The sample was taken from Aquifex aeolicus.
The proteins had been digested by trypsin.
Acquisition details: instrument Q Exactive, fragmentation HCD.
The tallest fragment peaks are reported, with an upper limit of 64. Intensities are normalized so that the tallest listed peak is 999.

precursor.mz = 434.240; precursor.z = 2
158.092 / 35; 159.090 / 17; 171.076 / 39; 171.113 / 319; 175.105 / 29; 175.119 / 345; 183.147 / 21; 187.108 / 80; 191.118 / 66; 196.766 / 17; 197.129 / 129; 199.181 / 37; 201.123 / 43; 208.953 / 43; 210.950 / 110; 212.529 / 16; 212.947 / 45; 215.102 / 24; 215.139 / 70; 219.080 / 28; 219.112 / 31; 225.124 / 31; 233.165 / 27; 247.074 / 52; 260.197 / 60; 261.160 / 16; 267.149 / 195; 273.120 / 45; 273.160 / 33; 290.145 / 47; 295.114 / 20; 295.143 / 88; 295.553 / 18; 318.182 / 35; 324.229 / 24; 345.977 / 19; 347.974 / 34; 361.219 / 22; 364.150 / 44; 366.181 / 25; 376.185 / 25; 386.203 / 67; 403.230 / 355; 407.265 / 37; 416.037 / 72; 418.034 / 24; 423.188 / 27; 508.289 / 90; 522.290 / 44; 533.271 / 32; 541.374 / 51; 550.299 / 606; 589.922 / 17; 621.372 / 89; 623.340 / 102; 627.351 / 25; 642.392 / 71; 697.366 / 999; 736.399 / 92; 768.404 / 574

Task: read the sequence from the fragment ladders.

Neutral precursor mass: 866.465 Da, from m/z 434.240 at charge 2+.

y ions in order from the C-terminus, measured from water plus a proton (19.018):
y1 175.119: +156.101 = R
y2 290.145: +115.026 = D
y3 403.230: +113.085 = L/I
y4 550.299: +147.069 = F
y5 697.366: +147.067 = F
y6 768.404: +71.038 = A
Delta (MH+ - last y): 99.07 = V

Here is the b series, read from the N-terminus and starting from a proton (1.007):
b2 171.113: +170.106 = a gap that fits A + V, or G + L/I (order open)
b3 318.182: +147.069 = F

Answer: the peptide is VAFFLDR, with calculated mass 866.465 Da. Caveat: nothing in these steps tells L from I.

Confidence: high
Peak annotations: 697.366 y5, 550.299 y4, 768.404 y6, 403.230 y3, 175.119 y1, 171.113 b2, 267.149 internal-FF-CO, 295.143 internal-FF, 386.203 y3-NH3, 191.118 internal-AF-CO, 290.145 y2, 273.120 y2-NH3, 158.092 y1-NH3, 318.182 b3, 533.271 y4-NH3, 219.112 internal-AF, 233.165 internal-FL-CO, 376.185 internal-FLD, 366.181 internal-AFF, 261.160 internal-FL